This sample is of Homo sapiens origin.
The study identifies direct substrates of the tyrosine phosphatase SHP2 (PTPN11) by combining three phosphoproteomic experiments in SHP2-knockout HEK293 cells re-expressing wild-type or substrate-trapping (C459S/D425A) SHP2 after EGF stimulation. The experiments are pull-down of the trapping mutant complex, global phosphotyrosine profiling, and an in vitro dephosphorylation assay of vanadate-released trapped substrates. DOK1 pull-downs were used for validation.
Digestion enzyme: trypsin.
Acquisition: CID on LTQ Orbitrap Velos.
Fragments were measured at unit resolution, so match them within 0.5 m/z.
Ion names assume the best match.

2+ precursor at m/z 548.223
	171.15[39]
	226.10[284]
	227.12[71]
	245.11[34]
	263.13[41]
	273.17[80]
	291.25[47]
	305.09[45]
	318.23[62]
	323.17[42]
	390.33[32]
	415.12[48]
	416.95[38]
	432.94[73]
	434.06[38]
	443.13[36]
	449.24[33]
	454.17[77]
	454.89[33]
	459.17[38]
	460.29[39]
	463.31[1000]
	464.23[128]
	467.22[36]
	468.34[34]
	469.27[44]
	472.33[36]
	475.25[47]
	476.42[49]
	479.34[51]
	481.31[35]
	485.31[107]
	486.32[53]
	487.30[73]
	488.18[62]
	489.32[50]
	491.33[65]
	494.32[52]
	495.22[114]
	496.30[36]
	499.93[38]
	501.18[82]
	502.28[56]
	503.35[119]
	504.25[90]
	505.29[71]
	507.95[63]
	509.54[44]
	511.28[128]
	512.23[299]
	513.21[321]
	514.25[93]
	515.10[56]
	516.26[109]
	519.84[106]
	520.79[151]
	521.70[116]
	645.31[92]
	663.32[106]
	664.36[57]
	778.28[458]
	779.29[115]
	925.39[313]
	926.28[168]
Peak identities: y3 +GSK (291.25); y5 +EY(+79.97) (663.32); y6 +D (778.28); y7 +F (925.39); y7^2 (463.31); y8^2 +L (519.84); b2 +GL (171.15); b3 +F (318.23); y3-H2O (273.17); y4-H2O (516.26); y5-H2O (645.31); y5 13C (664.36); y6 13C (779.29); y7 13C (926.28)
ID: GLFDEY(+79.97)GSK
Match probability: 0.98
Theoretical neutral mass: 1094.4322 Da | Intensity explained: 42% | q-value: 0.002